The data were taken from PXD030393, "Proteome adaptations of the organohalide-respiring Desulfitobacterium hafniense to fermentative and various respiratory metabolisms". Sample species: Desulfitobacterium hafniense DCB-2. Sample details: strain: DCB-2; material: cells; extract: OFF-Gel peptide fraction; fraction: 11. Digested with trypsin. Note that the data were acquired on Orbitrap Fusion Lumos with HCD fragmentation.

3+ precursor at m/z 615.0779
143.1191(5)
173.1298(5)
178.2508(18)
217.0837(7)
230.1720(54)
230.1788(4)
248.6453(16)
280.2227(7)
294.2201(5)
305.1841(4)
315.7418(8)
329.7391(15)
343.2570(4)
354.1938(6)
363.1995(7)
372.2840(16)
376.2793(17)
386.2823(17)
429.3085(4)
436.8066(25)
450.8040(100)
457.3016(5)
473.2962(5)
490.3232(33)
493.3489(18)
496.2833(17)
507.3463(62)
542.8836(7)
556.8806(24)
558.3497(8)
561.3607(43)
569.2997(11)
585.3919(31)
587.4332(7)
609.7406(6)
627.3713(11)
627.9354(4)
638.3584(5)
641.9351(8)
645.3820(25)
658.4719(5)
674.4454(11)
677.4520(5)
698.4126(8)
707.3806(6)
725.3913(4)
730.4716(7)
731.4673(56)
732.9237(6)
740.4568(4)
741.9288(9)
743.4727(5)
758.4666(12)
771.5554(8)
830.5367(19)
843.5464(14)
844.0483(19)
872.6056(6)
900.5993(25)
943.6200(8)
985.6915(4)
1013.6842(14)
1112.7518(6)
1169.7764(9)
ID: [TMT6plex]-K[TMT6plex]ALELVGLANK[TMT6plex] (prob. 99%)
Modified residues: a TMT 6/10/11-plex tag on the N-terminus, a TMT 6/10/11-plex tag on K1 and a TMT 6/10/11-plex tag on K11
Molecular formula: C76[13C]12H154N17[15N]3O21
Explained intensity: 63%
Bond coverage: 10 of 10
Protein match: Cell division ATP-binding protein FtsE (ftsE, B8FYY5)
Taxon: Desulfitobacterium hafniense
Ions assigned: y1 +K[TMT6plex] at 376.2793, y2 +N at 490.3232, y3 +A at 561.3607, y4 +L at 674.4454, y5 +G at 731.4673, y6 +V at 830.5367, y7 +L at 943.6200, b1 +[TMT6plex]-K[TMT6plex] at 587.4332, b1++ at 294.2201, b2 +A at 658.4719, b2++ at 329.7391, b3 +L at 771.5554, b3++ at 386.2823, b4 +E at 900.5993, b4++ at 450.8040, b5 +L at 1013.6842, b5++ at 507.3463, b6 +V at 1112.7518, b6++ at 556.8806, b7 +G at 1169.7764, b7++ at 585.3919, b8++ +L at 641.9351, b9++ +A at 677.4520, y2-NH3 at 473.2962, a4 at 872.6056, a5 at 985.6915, whole tag at 230.1720